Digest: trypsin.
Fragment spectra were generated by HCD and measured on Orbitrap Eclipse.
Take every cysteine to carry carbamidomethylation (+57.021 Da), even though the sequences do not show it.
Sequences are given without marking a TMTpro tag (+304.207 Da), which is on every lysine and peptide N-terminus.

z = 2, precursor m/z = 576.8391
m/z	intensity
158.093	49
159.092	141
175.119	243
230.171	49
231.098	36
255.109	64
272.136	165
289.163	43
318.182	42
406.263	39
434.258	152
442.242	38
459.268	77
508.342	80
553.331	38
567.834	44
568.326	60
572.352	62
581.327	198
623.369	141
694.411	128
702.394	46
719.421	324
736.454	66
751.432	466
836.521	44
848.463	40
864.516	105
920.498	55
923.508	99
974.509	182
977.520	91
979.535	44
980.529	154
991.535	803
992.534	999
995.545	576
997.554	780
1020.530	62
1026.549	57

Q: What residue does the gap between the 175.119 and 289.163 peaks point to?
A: The two peaks differ by 114.044; this matches asparagine (N), residue mass 114.043.

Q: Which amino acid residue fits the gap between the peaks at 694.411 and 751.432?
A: Delta = 57.021; match: glycine (G) (residue mass 57.021).

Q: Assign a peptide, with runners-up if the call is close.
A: {"EFLGINR": "confident"}

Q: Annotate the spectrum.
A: y1 = 175.119 | y2 = 289.163 | y4 = 459.268 | y5 = 572.352 | y6 = 719.421 | b1 = 434.258 | b2 = 581.327 | b3 = 694.411 | b4 = 751.432 | b5 = 864.516 | y1-NH3 = 158.093 | y2-NH3 = 272.136 | y4-NH3 = 442.242 | y6-NH3 = 702.394 | a1 = 406.263 | a2 = 553.331 | a5 = 836.521 | prec-H2O²⁺ = 567.834 | prec-NH3²⁺ = 568.326 | internal-FLG = 318.182

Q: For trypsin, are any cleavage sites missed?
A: No.

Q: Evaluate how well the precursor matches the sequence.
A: Expected m/z 576.8385; deviation +1.1 ppm.

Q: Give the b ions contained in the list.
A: b1, b2, b3, b4 and b5.